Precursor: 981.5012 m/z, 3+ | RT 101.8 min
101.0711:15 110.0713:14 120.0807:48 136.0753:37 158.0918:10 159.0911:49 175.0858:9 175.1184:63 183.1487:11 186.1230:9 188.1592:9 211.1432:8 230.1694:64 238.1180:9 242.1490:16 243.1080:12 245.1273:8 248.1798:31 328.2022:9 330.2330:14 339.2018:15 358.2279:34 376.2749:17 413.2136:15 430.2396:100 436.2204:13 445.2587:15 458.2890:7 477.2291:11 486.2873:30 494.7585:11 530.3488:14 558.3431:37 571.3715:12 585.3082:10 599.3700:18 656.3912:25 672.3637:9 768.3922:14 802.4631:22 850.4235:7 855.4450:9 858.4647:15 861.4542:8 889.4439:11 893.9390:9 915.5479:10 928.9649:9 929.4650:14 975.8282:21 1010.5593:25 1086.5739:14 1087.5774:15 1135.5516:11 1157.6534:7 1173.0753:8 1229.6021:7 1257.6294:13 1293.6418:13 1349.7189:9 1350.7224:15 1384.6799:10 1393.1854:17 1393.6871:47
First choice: [+229.1629]-QQLGWVEWLQYSFPLQLEPSAR + a potassium ion in place of a proton (+37.956 Da) (site open)
Match confidence: 0.40
Measured neutral mass: 2941.482 Da
Assigned peaks: 101.07 = imm(Q) | 120.08 = imm(F) | 136.08 = imm(Y) | 158.09 = y1-NH3 | 159.09 = imm(W) | 175.12 = y1 | 183.15 = internal-PL-CO | 211.14 = internal-PL | 230.17 = whole tag | 242.15 = internal-QL | 245.13 = internal-FP | 330.23 = a1 | 339.20 = internal-PLQ | 358.23 = b1 | 413.21 = y4-NH3 | 430.24 = y4 | 458.29 = a2 | 486.29 = b2 | 571.37 = a3 | 599.37 = b3 | 656.39 = b4 | 672.36 = y6 | 768.39 = y13++ | 975.83 = p-NH3+++ | 1010.56 = y9

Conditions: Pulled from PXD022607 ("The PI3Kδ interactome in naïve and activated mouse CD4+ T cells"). The analysed material came from Mus musculus. The sample: material: CD4+ T cell blasts; extract: streptavidin affinity purification; mixed: p110δ-AviTag vs control pull-down, unstimulated vs TCR-stimulated. Proteins were cut into peptides with trypsin. Fragmentation: HCD; instrument: Q Exactive Plus.